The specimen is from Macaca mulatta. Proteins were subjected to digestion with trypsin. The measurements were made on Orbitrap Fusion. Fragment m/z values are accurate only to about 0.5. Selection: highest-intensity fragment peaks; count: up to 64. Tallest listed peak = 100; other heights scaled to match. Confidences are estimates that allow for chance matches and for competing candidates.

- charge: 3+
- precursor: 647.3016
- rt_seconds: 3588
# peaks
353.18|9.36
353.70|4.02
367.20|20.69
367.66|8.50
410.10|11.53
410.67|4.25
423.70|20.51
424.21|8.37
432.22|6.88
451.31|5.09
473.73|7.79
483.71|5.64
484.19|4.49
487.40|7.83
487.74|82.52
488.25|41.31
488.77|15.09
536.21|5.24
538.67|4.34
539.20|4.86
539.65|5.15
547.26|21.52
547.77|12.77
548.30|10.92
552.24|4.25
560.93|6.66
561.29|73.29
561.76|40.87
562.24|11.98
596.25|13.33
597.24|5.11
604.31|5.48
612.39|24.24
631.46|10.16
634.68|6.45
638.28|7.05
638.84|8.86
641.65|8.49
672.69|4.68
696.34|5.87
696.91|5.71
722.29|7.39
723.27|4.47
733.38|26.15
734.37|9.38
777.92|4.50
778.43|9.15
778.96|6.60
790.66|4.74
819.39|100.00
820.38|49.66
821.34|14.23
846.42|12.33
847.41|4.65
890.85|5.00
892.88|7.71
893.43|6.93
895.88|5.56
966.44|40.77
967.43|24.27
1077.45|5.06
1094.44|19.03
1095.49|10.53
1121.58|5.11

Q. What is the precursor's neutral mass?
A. It is 1938.883 Da, since (m/z − 1.00728) × 3 gives that value.

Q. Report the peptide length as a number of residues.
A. Peptide length = 13 residues.

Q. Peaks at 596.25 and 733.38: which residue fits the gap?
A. The separation is 137.13, consistent with histidine (H) at residue mass 137.06.

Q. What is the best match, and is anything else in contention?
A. [TMTpro]-MC[Carbamidomethyl]HLQFPGENC[Carbamidomethyl]SR
Probability correct: 0.99

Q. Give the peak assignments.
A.
536.21 → y4
722.29 → y6
819.39 → y7
410.10 → y7^2
966.44 → y8
483.71 → y8^2
1094.44 → y9
547.77 → y9^2
604.31 → y10^2
596.25 → b2
733.38 → b3
367.20 → b3^2
846.42 → b4
423.70 → b4^2
487.74 → b5^2
1121.58 → b6
561.29 → b6^2
638.28 → b8^2
1077.45 → y9-NH3
641.65 → precursor-H2O^3
597.24 → b2 iso1
723.27 → y6 iso1
734.37 → b3 iso1
820.38 → y7 iso1
847.41 → b4 iso1
967.43 → y8 iso1
1095.49 → y9 iso1

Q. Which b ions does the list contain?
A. b2, b3, b4, b5, b6 and b8.

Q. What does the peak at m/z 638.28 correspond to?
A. The peak at m/z 638.28 is b8^2: the first 8 residues (MCHLQFPG), charge 2+.

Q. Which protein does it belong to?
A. UPAR/Ly6 domain-containing protein (EGK_07063, G7NCX2), residues 53 to 65 (not unique: other genes encoding it, 1).

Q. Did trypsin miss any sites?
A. It has none.